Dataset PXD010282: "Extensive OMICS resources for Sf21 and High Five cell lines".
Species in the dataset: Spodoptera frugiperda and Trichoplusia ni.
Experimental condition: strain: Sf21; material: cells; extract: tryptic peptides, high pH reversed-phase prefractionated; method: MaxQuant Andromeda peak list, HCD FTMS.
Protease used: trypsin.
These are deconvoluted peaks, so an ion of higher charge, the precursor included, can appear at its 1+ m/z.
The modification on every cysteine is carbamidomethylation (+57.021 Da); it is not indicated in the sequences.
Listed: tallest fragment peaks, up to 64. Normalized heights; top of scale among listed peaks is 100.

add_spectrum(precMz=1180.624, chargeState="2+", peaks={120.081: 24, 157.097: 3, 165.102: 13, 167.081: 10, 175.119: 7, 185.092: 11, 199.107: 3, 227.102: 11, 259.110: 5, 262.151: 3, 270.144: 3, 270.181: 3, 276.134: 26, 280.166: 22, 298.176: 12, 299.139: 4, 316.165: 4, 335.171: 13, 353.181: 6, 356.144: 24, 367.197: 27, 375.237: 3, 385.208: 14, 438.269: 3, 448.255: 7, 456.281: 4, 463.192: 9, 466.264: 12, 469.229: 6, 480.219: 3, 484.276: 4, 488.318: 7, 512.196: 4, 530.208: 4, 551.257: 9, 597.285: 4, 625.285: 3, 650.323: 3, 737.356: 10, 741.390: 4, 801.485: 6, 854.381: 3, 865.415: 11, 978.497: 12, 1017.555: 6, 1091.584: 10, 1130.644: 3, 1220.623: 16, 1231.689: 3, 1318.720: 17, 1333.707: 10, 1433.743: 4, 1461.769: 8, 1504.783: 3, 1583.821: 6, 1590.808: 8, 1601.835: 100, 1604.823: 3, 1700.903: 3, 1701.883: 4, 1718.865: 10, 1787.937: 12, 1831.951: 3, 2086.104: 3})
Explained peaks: y1 +R at 175.12 | y3 +SL at 375.24 | y4 +L at 488.32 | y7 +ALE at 801.49 | y9 +SE at 1017.56 | y10 +L at 1130.64 | y11 +T at 1231.69 | y12 +S at 1318.72 | y13 +D at 1433.74 | y14 +A at 1504.78 | y15 +P at 1601.84 | y16 +V at 1700.90 | y17 +S at 1787.94 | b2 +FQ at 276.13 | y15-H2O at 1583.82 | b2-NH3 at 259.11 | b7-H2O at 741.39 | int PSL-H2O at 280.17 | int PSL at 298.18 | int PSLS at 385.21 | int PSLSV at 484.28 | imm. F at 120.08
Candidates, best first:
1) FQPSLSVPADSTLSEALELSLR	secure, 99%
Elemental formula: C104H170N26O36 | From protein: Bromodomain adjacent to zinc finger domain protein 1A (SFRICE_001954, A0A2H1VPS5) | Taxon: Spodoptera frugiperda